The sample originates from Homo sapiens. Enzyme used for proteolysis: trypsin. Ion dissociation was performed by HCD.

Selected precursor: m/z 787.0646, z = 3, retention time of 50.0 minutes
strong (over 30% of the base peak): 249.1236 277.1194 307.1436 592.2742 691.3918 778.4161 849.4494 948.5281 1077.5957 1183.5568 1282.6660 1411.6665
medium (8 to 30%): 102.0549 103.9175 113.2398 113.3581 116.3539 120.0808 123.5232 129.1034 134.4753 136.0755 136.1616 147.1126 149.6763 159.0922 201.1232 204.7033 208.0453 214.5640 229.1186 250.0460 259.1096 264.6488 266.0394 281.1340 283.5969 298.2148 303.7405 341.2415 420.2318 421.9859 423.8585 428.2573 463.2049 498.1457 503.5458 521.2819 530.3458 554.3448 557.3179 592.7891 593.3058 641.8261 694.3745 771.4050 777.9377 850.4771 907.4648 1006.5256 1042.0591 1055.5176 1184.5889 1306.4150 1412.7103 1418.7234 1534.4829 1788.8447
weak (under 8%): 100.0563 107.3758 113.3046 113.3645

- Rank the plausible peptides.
  (ac)-AYWQVHLDQVEVASGLTLC(cam)K
Confidence: almost certain, 99%

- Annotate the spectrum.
  y1 (147.1126), y2 (307.1436), y3 (420.2318), y4 (521.2819), y6 (691.3918), y7 (778.4161), y8 (849.4494), y9 (948.5281), b2 (277.1194), b3 (463.2049), b9 (1183.5568), b9++ (592.2742), b10++ (641.8261), b11 (1411.6665), y1-H2O (129.1034), b2-H2O (259.1096), a2 (249.1236), internal LD-CO (201.1232), internal LD (229.1186), imm(E) (102.0549), imm(Y) (136.0755), imm(W) (159.0922)

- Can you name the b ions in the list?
  b2, b3, b9, b10 and b11.